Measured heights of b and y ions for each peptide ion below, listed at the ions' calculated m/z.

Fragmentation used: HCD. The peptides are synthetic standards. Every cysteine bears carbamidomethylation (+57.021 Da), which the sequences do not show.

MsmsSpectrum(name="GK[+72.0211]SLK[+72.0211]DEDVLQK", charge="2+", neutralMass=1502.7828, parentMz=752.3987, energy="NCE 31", peaks={147.113: (41, "y1"), 258.145: (100, "b2"), 275.171: (19, "y2"), 345.177: (55, "b3"), 366.200: (9, "y6 2+"), 388.255: (30, "y3"), 458.261: (7, "b4"), 487.324: (13, "y4"), 509.240: (1, "b8 2+"), 523.772: (3, "y8 2+"), 580.314: (11, "y9 2+"), 602.351: (8, "y5"), 623.830: (1, "y10 2+"), 658.377: (6, "b5"), 723.888: (2, "y11 2+"), 731.393: (37, "y6"), 773.404: (5, "b6"), 846.420: (47, "y7"), 902.447: (3, "b7"), 1046.536: (35, "y8"), 1116.542: (1, "b9"), 1159.620: (18, "y9"), 1229.626: (7, "b10"), 1246.652: (46, "y10")})

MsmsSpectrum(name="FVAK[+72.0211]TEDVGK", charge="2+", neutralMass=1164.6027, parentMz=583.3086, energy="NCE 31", peaks={147.113: (72, "y1"), 204.134: (19, "y2"), 247.144: (51, "b2"), 303.203: (17, "y3"), 310.176: (6, "b5 2+"), 318.181: (4, "b3"), 418.230: (12, "y4"), 424.722: (9, "y7 2+"), 460.240: (22, "y8 2+"), 509.774: (3, "y9 2+"), 510.256: (8, "b9 2+"), 518.297: (9, "b4"), 547.272: (16, "y5"), 648.320: (64, "y6"), 848.436: (15, "y7"), 919.473: (100, "y8"), 962.483: (17, "b8"), 1018.542: (10, "y9")})

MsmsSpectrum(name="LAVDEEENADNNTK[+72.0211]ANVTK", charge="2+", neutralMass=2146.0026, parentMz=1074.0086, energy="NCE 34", peaks={147.113: (24, "y1"), 185.128: (100, "b2"), 248.160: (78, "y2"), 347.229: (38, "y3"), 399.224: (24, "b4"), 461.272: (79, "y4"), 532.309: (85, "y5"), 657.309: (21, "b6"), 732.425: (59, "y6"), 833.473: (34, "y7"), 1061.559: (47, "y9"), 1176.585: (71, "y10"), 1247.623: (60, "y11"), 1361.666: (69, "y12"), 1490.708: (36, "y13")})

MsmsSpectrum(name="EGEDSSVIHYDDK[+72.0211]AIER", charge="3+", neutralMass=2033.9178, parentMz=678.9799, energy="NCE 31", peaks={175.119: (60, "y1"), 187.071: (18, "b2"), 244.645: (2, "y4 2+"), 316.114: (5, "b3"), 344.703: (2, "y5 2+"), 402.217: (20, "y6 2+"), 417.246: (23, "y3"), 431.141: (2, "b4"), 459.730: (2, "y7 2+"), 488.283: (26, "y4"), 609.791: (100, "y9 2+"), 616.757: (2, "b11 2+"), 666.333: (44, "y10 2+"), 674.270: (2, "b12 2+"), 688.399: (20, "y5"), 715.867: (11, "y11 2+"), 759.383: (34, "y12 2+"), 774.328: (2, "b13 2+"), 802.899: (46, "y13 2+"), 817.357: (1, "b8"), 860.413: (56, "y14 2+"), 918.453: (15, "y7"), 924.934: (12, "y15 2+"), 953.445: (14, "y16 2+"), 1081.516: (64, "y8"), 1218.575: (23, "y9"), 1331.659: (5, "y10"), 1430.727: (1, "y11")})

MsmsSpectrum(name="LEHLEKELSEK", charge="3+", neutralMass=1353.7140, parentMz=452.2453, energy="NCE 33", peaks={147.113: (38, "y1"), 243.134: (90, "b2"), 276.155: (9, "y2"), 375.711: (12, "b6 2+"), 380.193: (21, "b3"), 493.277: (15, "b4"), 540.290: (12, "b9 2+"), 604.812: (100, "b10 2+"), 605.314: (64, "y5"), 622.320: (24, "b5"), 733.409: (11, "y6"), 750.414: (20, "b6")})

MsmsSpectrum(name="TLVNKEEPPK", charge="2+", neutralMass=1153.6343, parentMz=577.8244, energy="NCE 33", peaks={147.113: (18, "y1"), 215.139: (3, "b2"), 244.166: (24, "y2"), 314.207: (10, "b3"), 341.218: (100, "y3"), 428.250: (3, "b4"), 470.261: (7, "y4"), 727.398: (83, "y6")})

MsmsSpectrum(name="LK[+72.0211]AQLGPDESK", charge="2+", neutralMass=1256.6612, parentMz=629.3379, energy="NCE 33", peaks={147.113: (13, "y1"), 234.145: (12, "y2"), 288.137: (1, "y5 2+"), 314.207: (50, "b2"), 363.187: (7, "y3"), 385.245: (21, "b3"), 478.214: (3, "y4"), 513.303: (6, "b4"), 572.796: (4, "y10 2+"), 575.267: (21, "y5"), 626.387: (2, "b5"), 632.289: (63, "y6"), 745.373: (42, "y7"), 873.431: (10, "y8"), 944.468: (100, "y9"), 1144.584: (8, "y10")})

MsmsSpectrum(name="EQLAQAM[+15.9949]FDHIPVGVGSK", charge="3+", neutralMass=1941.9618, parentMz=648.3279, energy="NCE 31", peaks={147.113: (27, "y1"), 234.145: (19, "y2"), 258.108: (100, "b2"), 291.166: (35, "y3"), 371.193: (47, "b3"), 390.235: (18, "y4"), 442.230: (19, "b4"), 447.256: (23, "y5"), 447.264: (23, "y9 2+"), 546.325: (3, "y6"), 578.311: (6, "y11 2+"), 641.325: (1, "b6"), 643.377: (82, "y7"), 651.829: (18, "y12 2+"), 687.348: (62, "y13 2+"), 751.377: (5, "y14 2+"), 756.461: (10, "y8"), 786.896: (33, "y15 2+"), 843.438: (24, "y16 2+"), 893.520: (12, "y9"), 898.935: (3, "b17 2+"), 907.467: (4, "y17 2+"), 1008.547: (5, "y10"), 1050.456: (1, "b9"), 1155.616: (8, "y11"), 1302.651: (2, "y12"), 1373.688: (5, "y13")})

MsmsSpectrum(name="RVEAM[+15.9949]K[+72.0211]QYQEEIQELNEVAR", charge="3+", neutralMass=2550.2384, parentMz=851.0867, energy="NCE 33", peaks={175.119: (50, "y1"), 246.156: (29, "y2"), 256.177: (10, "b2"), 345.224: (20, "y3"), 385.219: (22, "b3"), 402.208: (21, "b6 2+"), 456.257: (17, "b4"), 466.237: (24, "b7 2+"), 474.267: (14, "y4"), 479.751: (8, "y8 2+"), 547.769: (23, "b8 2+"), 588.310: (53, "y5"), 603.292: (44, "b5"), 611.798: (9, "b9 2+"), 676.319: (32, "b10 2+"), 701.394: (67, "y6"), 740.840: (9, "b11 2+"), 803.408: (38, "b6"), 830.437: (96, "y7"), 931.467: (84, "b7"), 958.495: (100, "y8"), 1071.579: (60, "y9"), 1094.530: (45, "b8"), 1200.622: (41, "y10"), 1222.589: (21, "b9"), 1329.664: (43, "y11"), 1351.631: (11, "b10"), 1457.723: (13, "y12"), 1480.674: (22, "b11"), 1593.758: (8, "b12")})

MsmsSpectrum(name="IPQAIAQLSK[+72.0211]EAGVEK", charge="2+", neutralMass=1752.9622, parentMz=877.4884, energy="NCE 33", peaks={147.113: (27, "y1"), 211.144: (17, "b2"), 276.155: (19, "y2"), 339.203: (21, "b3"), 375.224: (5, "y3"), 410.240: (100, "b4"), 432.245: (28, "y4"), 503.282: (34, "y5"), 523.324: (17, "b5"), 594.361: (9, "b6"), 632.325: (22, "y6"), 690.380: (2, "b13 2+"), 722.420: (16, "b7"), 804.436: (4, "b15 2+"), 820.946: (29, "y15 2+"), 832.441: (22, "y7"), 835.504: (8, "b8"), 919.473: (52, "y8"), 922.536: (4, "b9"), 1032.557: (38, "y9"), 1122.652: (2, "b10"), 1160.616: (37, "y10"), 1231.653: (96, "y11"), 1251.694: (3, "b11"), 1344.737: (35, "y12"), 1379.753: (4, "b13"), 1415.774: (42, "y13"), 1543.833: (10, "y14"), 1640.885: (4, "y15")})

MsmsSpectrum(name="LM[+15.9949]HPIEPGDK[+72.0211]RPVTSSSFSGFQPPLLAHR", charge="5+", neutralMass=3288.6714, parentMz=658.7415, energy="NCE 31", peaks={166.105: (1, "y4 3+"), 175.119: (15, "y1"), 248.653: (1, "y4 2+"), 312.178: (20, "y2"), 353.722: (6, "y6 2+"), 369.186: (12, "b6 2+"), 383.215: (9, "y3"), 398.186: (26, "b3"), 402.248: (50, "y7 2+"), 446.223: (4, "b8 2+"), 466.277: (1, "y8 2+"), 487.250: (6, "b12 3+"), 495.238: (1, "b4"), 496.299: (5, "y4"), 503.737: (2, "b9 2+"), 515.272: (5, "y14 3+"), 568.322: (7, "y10 2+"), 577.965: (2, "y16 3+"), 608.323: (8, "b5"), 609.383: (3, "y5"), 611.838: (14, "y11 2+"), 681.845: (7, "b11 2+"), 685.372: (4, "y12 2+"), 695.373: (1, "y19 3+"), 706.436: (25, "y6"), 719.021: (2, "b19 3+"), 728.888: (2, "y13 2+"), 730.372: (12, "b12 2+"), 737.365: (16, "b6"), 738.028: (1, "b20 3+"), 772.404: (2, "y14 2+"), 779.906: (5, "b13 2+"), 800.420: (3, "y21 3+"), 803.489: (100, "y7"), 815.920: (1, "y15 2+"), 819.428: (13, "y22 3+"), 830.430: (7, "b14 2+"), 866.444: (4, "y16 2+"), 915.979: (2, "y17 2+"), 917.462: (5, "b16 2+"), 931.547: (2, "y8"), 960.978: (4, "b17 2+"), 1006.466: (3, "b9"), 1010.525: (2, "y27 3+"), 1034.512: (3, "b18 2+"), 1106.539: (9, "b20 2+"), 1135.637: (2, "y10"), 1180.073: (2, "b21 2+"), 1206.582: (5, "b10"), 1222.669: (2, "y11"), 1588.801: (1, "y28 2+")})

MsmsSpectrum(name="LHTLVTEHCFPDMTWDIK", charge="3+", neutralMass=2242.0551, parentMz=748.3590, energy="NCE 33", peaks={147.113: (47, "y1"), 251.150: (100, "b2"), 260.197: (38, "y2"), 352.198: (18, "b3"), 375.224: (10, "y3"), 466.253: (5, "b8 2+"), 546.269: (7, "b9 2+"), 561.303: (9, "y4"), 564.350: (4, "b5"), 725.318: (11, "y11 2+"), 725.843: (10, "b12 2+"), 793.391: (11, "y6"), 908.418: (6, "y7"), 931.500: (4, "b8"), 996.963: (16, "y16 2+"), 1005.471: (48, "y8"), 1091.530: (7, "b9"), 1152.539: (22, "y9"), 1312.570: (9, "y10"), 1449.629: (5, "y11")})

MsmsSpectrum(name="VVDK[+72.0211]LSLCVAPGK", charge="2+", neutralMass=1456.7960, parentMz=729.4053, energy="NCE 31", peaks={147.113: (19, "y1"), 199.144: (23, "b2"), 204.134: (14, "y2"), 301.187: (100, "y3"), 314.171: (8, "b3"), 372.224: (32, "y4"), 471.293: (9, "y5"), 514.287: (20, "b4"), 627.371: (4, "b5"), 627.842: (2, "b11 2+"), 827.487: (1, "b7"), 831.439: (2, "y8"), 1086.586: (1, "b9")})

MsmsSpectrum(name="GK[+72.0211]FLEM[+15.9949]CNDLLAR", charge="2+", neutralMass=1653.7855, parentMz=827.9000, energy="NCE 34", peaks={175.119: (36, "y1"), 246.156: (19, "y2"), 258.145: (100, "b2"), 359.240: (14, "y3"), 405.213: (52, "b3"), 472.324: (21, "y4"), 518.297: (4, "b4"), 587.351: (8, "y5"), 701.394: (11, "y6"), 1137.503: (2, "y9")})